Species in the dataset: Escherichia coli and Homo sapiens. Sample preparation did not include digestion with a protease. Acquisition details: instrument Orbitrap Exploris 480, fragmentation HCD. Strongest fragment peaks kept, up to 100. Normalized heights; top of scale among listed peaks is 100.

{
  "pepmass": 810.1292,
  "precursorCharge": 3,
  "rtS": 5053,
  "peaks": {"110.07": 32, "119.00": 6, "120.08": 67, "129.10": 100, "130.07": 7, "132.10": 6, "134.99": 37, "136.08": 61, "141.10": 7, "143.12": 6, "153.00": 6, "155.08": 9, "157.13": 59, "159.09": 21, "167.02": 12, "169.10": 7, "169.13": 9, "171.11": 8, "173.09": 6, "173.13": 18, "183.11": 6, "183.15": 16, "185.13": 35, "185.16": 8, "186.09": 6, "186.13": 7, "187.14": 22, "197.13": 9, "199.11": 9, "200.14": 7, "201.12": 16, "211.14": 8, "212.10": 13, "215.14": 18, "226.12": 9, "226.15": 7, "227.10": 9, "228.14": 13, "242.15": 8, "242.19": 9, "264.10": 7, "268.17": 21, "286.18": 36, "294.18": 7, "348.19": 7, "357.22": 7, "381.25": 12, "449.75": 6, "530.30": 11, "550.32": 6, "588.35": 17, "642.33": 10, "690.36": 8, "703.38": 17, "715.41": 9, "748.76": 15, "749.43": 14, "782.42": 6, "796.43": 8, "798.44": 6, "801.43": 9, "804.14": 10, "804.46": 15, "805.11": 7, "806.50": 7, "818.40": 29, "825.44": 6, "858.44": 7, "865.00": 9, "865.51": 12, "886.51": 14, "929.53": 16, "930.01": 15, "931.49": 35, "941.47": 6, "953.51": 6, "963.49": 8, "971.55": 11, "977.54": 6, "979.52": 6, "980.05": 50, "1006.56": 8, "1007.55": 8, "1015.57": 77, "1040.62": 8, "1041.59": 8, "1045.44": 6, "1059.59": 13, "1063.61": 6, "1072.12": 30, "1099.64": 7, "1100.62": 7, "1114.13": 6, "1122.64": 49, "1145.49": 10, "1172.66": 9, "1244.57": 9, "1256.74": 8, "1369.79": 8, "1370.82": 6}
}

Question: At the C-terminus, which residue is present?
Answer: R, that is, arginine.

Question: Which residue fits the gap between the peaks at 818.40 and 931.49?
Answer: The spacing comes out at 113.09. That corresponds to leucine or isoleucine (L/I), residue mass 113.08.

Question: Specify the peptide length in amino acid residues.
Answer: 22 residues.

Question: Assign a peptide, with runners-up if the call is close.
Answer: ALTLATETVRSILKIDDVVNTR - 99%

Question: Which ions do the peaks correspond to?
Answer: a2 at 157.13, b2 at 185.13, b3-18 at 268.17, b3 at 286.18, internal KID at 357.22, b4-18 at 381.25, y9^2+ at 530.30, y5 at 588.35, y6 at 703.38, y20^3+ at 748.76, b8 at 801.43, precursor-18^3+ at 804.14, precursor-17^3+ at 804.46, y7 at 818.40, y15^2+ at 865.00, y16^2+ at 929.53, y8 at 931.49, y17-17^2+ at 971.55, y17^2+ at 980.05, y18-18^2+ at 1006.56, y18^2+ at 1015.57, y9 at 1059.59, y19-17^2+ at 1063.61, y19^2+ at 1072.12, y20-17^2+ at 1114.13, y20^2+ at 1122.64, y10 at 1172.66, b12 at 1256.74, b13 at 1369.79